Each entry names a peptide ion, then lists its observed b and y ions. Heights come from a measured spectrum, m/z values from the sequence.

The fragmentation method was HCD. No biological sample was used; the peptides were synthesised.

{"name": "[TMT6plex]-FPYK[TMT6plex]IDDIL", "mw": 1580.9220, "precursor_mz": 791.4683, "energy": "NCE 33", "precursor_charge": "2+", "mz": [377.239, 497.810, 554.352, 603.353, 611.865, 637.355, 669.379, 725.921, 945.582, 1108.645, 1205.698], "abundance": [490, 80, 70, 50, 470, 10, 1000, 210, 10, 10, 170], "ion": ["b(1)", "b(4)++", "b(5)++", "y(8)++", "b(6)++", "b(3)", "b(7)++", "b(8)++", "y(6)", "y(7)", "y(8)"]}

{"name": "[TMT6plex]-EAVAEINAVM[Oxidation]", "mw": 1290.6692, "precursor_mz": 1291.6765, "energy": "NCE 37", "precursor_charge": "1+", "mz": [166.053, 265.122, 359.213, 430.250, 529.318, 600.355, 729.398, 842.482, 956.525, 1027.562, 1126.631], "abundance": [30, 20, 310, 630, 680, 610, 1000, 250, 310, 140, 20], "ion": ["y(1)", "y(2)", "b(1)", "b(2)", "b(3)", "b(4)", "b(5)", "b(6)", "b(7)", "b(8)", "b(9)"]}

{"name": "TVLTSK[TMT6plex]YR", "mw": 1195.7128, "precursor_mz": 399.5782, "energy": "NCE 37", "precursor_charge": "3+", "mz": [175.119, 201.123, 338.182, 391.740, 442.264, 498.806, 548.340, 782.472, 883.520], "abundance": [550, 190, 40, 110, 410, 1000, 80, 60, 60], "ion": ["y(1)", "b(2)", "y(2)", "y(4)++", "y(5)++", "y(6)++", "y(7)++", "y(4)", "y(5)"]}

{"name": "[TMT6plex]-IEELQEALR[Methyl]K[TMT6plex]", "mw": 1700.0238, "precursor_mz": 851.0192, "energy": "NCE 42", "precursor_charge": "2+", "mz": [343.254, 376.276, 472.297, 601.339, 714.424, 730.514, 842.482, 859.556, 971.525, 987.615, 1042.562, 1100.699, 1155.646, 1229.741, 1358.784], "abundance": [680, 1000, 570, 580, 290, 170, 480, 100, 290, 120, 270, 160, 120, 180, 240], "ion": ["b(1)", "y(1)", "b(2)", "b(3)", "b(4)", "y(4)", "b(5)", "y(5)", "b(6)", "y(6)", "b(7)", "y(7)", "b(8)", "y(8)", "y(9)"]}

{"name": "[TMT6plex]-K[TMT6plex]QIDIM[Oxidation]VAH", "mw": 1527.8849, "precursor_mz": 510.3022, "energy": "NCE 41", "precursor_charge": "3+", "mz": [156.077, 227.114, 294.218, 358.247, 414.789, 472.302, 528.845, 587.428, 602.362, 715.487, 943.598, 1056.682], "abundance": [330, 60, 10, 50, 30, 1000, 310, 10, 90, 10, 40, 20], "ion": ["y(1)", "y(2)", "b(1)++", "b(2)++", "b(3)++", "b(4)++", "b(5)++", "b(1)", "b(6)++", "b(2)", "b(4)", "b(5)"]}

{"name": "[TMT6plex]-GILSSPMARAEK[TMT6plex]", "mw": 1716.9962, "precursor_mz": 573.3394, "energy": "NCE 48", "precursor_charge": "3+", "mz": [287.192, 376.276, 400.276, 402.250, 505.318, 513.360, 516.297, 571.831, 576.355, 600.392, 687.424, 716.413, 784.477, 915.517, 986.554, 1031.587, 1118.619, 1205.651, 1318.735], "abundance": [810, 330, 1000, 10, 170, 580, 10, 20, 250, 490, 410, 20, 10, 50, 30, 30, 20, 70, 10], "ion": ["b(1)", "y(1)", "b(2)", "y(5)++", "y(2)", "b(3)", "y(7)++", "b(9)++", "y(3)", "b(4)", "b(5)", "y(11)++", "b(6)", "b(7)", "b(8)", "y(7)", "y(8)", "y(9)", "y(10)"]}

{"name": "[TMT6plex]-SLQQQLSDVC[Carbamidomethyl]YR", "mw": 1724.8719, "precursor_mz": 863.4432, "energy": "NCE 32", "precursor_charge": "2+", "mz": [175.119, 317.202, 338.182, 430.286, 498.213, 558.345, 597.281, 686.403, 712.308, 799.340, 814.462, 912.424, 927.546, 1014.578, 1040.483, 1129.605, 1168.542, 1228.673, 1296.600, 1388.704, 1409.684, 1551.767], "abundance": [320, 320, 90, 320, 110, 360, 1000, 240, 70, 170, 340, 150, 210, 80, 160, 760, 260, 170, 220, 100, 160, 140], "ion": ["y(1)", "b(1)", "y(2)", "b(2)", "y(3)", "b(3)", "y(4)", "b(4)", "y(5)", "y(6)", "b(5)", "y(7)", "b(6)", "b(7)", "y(8)", "b(8)", "y(9)", "b(9)", "y(10)", "b(10)", "y(11)", "b(11)"]}

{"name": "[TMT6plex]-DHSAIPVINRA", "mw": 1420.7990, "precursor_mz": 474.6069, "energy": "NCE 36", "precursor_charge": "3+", "mz": [241.632, 246.156, 285.148, 320.666, 335.206, 345.197, 360.199, 377.208, 473.283, 482.256, 569.288, 572.352, 640.325, 669.404, 753.409, 782.488, 853.525], "abundance": [220, 20, 550, 260, 150, 130, 60, 20, 360, 180, 180, 250, 480, 1000, 80, 30, 10], "ion": ["b(2)++", "y(2)", "b(3)++", "b(4)++", "y(6)++", "b(1)", "y(3)", "b(5)++", "y(4)", "b(2)", "b(3)", "y(5)", "b(4)", "y(6)", "b(5)", "y(7)", "y(8)"]}

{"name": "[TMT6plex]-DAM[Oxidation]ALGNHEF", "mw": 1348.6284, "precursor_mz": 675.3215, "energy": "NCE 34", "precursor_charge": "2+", "mz": [166.086, 295.129, 345.197, 416.234, 432.188, 528.261, 546.231, 563.270, 592.782, 603.252, 634.307, 716.336, 747.391, 787.373, 804.412, 918.455], "abundance": [116, 58, 435, 319, 609, 870, 72, 377, 594, 130, 1000, 58, 406, 58, 319, 971], "ion": ["y(1)", "y(2)", "b(1)", "b(2)", "y(3)", "b(8)++", "y(4)", "b(3)", "b(9)++", "y(5)", "b(4)", "y(6)", "b(5)", "y(7)", "b(6)", "b(7)"]}

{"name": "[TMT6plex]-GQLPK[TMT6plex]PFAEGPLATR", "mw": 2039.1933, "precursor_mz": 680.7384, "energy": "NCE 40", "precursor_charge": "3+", "mz": [175.119, 276.167, 287.192, 347.204, 415.250, 460.288, 491.826, 528.334, 557.341, 613.887, 614.362, 625.387, 649.405, 708.414, 713.927, 742.437, 743.405, 756.940, 790.964, 813.482, 814.442, 847.506, 877.512, 883.024, 961.510, 982.645, 1058.563, 1415.821, 1512.874], "abundance": [520, 70, 260, 60, 1000, 20, 800, 660, 90, 240, 770, 40, 150, 50, 260, 590, 180, 310, 50, 70, 190, 80, 10, 20, 110, 30, 760, 20, 120], "ion": ["y(1)", "y(2)", "b(1)", "y(3)", "b(2)", "y(4)", "b(5)++", "b(3)", "y(5)", "b(7)++", "y(6)", "b(4)", "b(8)++", "y(11)++", "b(9)++", "b(10)++", "y(7)", "y(12)++", "b(11)++", "y(13)++", "y(8)", "b(12)++", "y(14)++", "b(13)++", "y(9)", "b(5)", "y(10)", "y(11)", "y(12)"]}

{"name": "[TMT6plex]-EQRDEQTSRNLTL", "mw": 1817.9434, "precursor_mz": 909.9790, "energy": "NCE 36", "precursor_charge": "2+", "mz": [233.150, 359.213, 487.271, 508.254, 643.372, 666.847, 680.344, 730.876, 737.366, 758.399, 793.908, 804.457, 844.432, 887.442, 932.516, 1061.559, 1176.585], "abundance": [140, 300, 130, 90, 160, 120, 340, 1000, 230, 640, 160, 100, 250, 230, 220, 550, 130], "ion": ["y(2)", "b(1)", "b(2)", "b(6)++", "b(3)", "y(11)++", "b(9)++", "y(12)++", "b(10)++", "b(4)", "b(11)++", "y(7)", "b(12)++", "b(5)", "y(8)", "y(9)", "y(10)"]}